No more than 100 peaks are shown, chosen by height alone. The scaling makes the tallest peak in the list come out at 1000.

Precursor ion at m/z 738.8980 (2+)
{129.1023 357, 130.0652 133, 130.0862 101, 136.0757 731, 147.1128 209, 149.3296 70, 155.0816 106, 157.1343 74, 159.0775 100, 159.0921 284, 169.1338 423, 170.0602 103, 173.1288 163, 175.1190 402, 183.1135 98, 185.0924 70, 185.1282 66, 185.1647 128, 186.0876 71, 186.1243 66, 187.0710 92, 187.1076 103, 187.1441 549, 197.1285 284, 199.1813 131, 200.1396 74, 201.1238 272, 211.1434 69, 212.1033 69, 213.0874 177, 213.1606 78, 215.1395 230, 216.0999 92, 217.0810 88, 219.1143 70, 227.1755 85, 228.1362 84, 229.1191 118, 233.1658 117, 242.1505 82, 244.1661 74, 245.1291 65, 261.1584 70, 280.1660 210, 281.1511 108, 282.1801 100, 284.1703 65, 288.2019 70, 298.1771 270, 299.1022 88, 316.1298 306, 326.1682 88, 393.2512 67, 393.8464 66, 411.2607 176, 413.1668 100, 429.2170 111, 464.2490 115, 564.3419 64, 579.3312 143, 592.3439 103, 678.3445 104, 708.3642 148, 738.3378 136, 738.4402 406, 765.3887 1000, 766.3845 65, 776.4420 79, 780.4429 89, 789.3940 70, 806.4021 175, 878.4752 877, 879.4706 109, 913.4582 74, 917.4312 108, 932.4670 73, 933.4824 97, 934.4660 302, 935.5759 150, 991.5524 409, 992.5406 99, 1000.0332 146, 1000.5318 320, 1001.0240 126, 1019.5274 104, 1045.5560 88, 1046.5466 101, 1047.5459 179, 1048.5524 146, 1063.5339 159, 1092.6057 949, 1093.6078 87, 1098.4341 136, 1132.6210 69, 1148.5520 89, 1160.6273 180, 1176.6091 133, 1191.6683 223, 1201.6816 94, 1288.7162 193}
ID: GMPVTLIGESVFAR (99%)
Precursor mass error: +0.5 ppm
Matched intensity: 31%
Residues whose order the peaks leave open: G1-M2, S10-A13
Peak annotations: [(175.12, "y1 +R"), (579.33, "y5"), (708.36, "y6 +E"), (765.39, "y7 +G"), (878.48, "y8 +I"), (991.55, "y9 +L"), (1092.61, "y10 +T"), (1191.67, "y11 +V"), (1288.72, "y12 +P"), (280.17, "int(PVT-H2O)"), (298.18, "int(PVT)"), (411.26, "int(PVTL)"), (429.22, "int(MPVT)"), (879.47, "y8 iso1"), (1093.61, "y10 iso1")]

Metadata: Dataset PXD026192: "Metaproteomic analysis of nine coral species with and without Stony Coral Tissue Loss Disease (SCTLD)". Recorded for this sample: organism: Pseudodiploria strigosa; material: coral nubbin (tissue with skeleton). Digestion of the proteins employed trypsin. The mass spectrometer was Orbitrap Fusion Lumos.